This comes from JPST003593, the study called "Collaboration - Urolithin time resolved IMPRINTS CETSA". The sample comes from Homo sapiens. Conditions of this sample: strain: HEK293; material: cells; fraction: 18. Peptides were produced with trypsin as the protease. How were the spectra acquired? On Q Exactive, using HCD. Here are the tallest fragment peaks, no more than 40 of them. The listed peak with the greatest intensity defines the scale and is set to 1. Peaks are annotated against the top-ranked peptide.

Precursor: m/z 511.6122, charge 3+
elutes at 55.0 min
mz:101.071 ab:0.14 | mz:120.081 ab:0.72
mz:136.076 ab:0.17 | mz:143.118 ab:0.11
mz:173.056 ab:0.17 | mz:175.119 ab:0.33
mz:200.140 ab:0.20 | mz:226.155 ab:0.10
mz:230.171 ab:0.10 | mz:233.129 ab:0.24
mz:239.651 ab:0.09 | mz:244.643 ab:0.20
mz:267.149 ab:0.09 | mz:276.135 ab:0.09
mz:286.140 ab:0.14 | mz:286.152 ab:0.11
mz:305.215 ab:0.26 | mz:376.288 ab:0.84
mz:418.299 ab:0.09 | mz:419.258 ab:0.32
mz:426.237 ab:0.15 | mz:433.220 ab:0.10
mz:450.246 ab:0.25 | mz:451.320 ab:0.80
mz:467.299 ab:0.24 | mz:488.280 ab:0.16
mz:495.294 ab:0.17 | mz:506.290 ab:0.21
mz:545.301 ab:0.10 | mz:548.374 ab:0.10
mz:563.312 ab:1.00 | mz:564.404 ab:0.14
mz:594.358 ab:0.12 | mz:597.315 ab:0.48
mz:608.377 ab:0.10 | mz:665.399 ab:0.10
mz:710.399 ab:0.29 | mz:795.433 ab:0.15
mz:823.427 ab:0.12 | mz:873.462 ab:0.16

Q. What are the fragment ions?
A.
ion	m/z
b3	563.312
imm. F	120.081
y4	597.315
y1	175.119
b1	419.258
y5	710.399
whole tag	305.215
y3	450.246
b2	506.290
imm. Y	136.076
b2-H2O	488.280
y6	873.462
a5	795.433
imm. Q	101.071
b5	823.427
y2-NH3	286.152
b3-H2O	545.301
y3-NH3	433.220
int FQ	276.135

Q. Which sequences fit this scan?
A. (tmtpro)-NSGPYLFFQR (99%)

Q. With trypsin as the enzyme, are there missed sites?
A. Count: 0.

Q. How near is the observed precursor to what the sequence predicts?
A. Computed m/z 511.6109, giving +2.6 ppm error.

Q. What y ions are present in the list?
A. y1, y3, y4, y5 and y6.